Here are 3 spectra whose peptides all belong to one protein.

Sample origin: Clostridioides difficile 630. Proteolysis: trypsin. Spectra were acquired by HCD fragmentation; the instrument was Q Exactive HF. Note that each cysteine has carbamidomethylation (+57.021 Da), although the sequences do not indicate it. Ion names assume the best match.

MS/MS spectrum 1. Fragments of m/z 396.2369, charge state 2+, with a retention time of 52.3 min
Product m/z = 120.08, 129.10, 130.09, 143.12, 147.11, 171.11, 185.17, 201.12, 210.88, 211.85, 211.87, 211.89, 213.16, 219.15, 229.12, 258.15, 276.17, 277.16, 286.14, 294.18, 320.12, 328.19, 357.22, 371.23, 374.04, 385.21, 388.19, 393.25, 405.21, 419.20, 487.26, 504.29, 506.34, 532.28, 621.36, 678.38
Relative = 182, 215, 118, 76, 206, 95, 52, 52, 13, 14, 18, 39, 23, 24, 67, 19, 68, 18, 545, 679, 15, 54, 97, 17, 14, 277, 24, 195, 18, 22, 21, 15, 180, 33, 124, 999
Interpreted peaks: 120.08 is imm. F; 129.10 is y1-H2O; 130.09 is y1-NH3; 143.12 is a2; 147.11 is y1; 171.11 is b2; 185.17 is IV-CO internal; 201.12 is DI-CO internal; 213.16 is IV internal; 229.12 is DI internal; 258.15 is a3; 276.17 is y2-H2O; 286.14 is b3; 294.18 is y2; 328.19 is DIV internal; 385.21 is GDIV internal; 393.25 is y3; 506.34 is y4; 621.36 is y5; 678.38 is y6
Peptide call: IGDIVFK [0.99]

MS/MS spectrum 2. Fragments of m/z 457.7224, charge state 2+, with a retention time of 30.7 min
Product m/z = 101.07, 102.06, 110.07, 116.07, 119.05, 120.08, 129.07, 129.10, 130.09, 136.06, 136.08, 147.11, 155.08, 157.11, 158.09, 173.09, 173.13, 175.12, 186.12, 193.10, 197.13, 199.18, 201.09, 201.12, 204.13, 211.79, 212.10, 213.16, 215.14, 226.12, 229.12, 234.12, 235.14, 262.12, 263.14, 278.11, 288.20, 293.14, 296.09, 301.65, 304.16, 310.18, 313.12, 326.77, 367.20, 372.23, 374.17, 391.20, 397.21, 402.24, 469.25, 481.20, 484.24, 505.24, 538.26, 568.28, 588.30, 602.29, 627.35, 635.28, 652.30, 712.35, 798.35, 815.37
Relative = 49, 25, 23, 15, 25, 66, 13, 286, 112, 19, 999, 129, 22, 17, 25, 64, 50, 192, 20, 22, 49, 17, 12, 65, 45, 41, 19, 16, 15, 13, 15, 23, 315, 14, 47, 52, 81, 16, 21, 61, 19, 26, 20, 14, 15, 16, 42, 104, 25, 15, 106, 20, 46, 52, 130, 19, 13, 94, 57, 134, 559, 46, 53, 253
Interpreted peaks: 102.06 is imm. E; 120.08 is imm. F; 136.08 is imm. Y; 157.11 is y1-H2O; 158.09 is y1-NH3; 175.12 is y1; 234.12 is NF-CO internal; 235.14 is a2; 262.12 is NF internal; 263.14 is b2; 278.11 is YN internal; 304.16 is y2; 374.17 is y3-NH3; 391.20 is y3; 538.26 is y4; 635.28 is y5-NH3; 652.30 is y5; 798.35 is y6-NH3; 815.37 is y6
Peptide call: VYNFSER [0.99]

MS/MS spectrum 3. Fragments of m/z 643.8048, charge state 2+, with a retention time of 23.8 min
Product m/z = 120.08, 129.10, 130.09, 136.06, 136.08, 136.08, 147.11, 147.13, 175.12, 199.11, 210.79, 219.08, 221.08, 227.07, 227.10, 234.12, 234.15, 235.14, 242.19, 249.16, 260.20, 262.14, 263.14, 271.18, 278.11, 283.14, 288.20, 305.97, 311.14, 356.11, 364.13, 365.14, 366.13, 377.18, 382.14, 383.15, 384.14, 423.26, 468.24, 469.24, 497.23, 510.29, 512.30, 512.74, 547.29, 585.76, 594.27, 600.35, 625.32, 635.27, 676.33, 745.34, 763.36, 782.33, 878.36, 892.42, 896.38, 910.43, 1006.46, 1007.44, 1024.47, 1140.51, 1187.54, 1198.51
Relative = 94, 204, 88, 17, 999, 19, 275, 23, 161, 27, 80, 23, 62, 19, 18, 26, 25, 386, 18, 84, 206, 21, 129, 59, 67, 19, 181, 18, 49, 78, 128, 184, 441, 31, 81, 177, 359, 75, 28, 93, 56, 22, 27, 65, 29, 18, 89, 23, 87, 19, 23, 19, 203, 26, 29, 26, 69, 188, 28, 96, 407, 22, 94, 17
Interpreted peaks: 120.08 is imm. F; 129.10 is y1-H2O; 130.09 is y1-NH3; 136.08 is imm. Y; 147.11 is y1; 235.14 is a2; 262.14 is y2; 263.14 is b2; 278.11 is YN internal; 377.18 is b3; 512.74 is y8++; 547.29 is y4; 585.76 is y9-NH3++; 594.27 is y9++; 676.33 is y5; 745.34 is y6-H2O; 763.36 is y6; 892.42 is y7-H2O; 910.43 is y7; 1006.46 is y8-H2O; 1024.47 is y8; 1140.51 is b9; 1187.54 is y9
Peptide call: VYNFSEREDK [0.99]

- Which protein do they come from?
  DNA topoisomerase 1 (topA, Q18BD6).

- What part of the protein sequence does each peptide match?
  IGDIVFK (401-407), VYNFSER (421-427), VYNFSEREDK (421-430).

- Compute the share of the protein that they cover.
  The coverage comes to 17 of 695 residues, or 2%.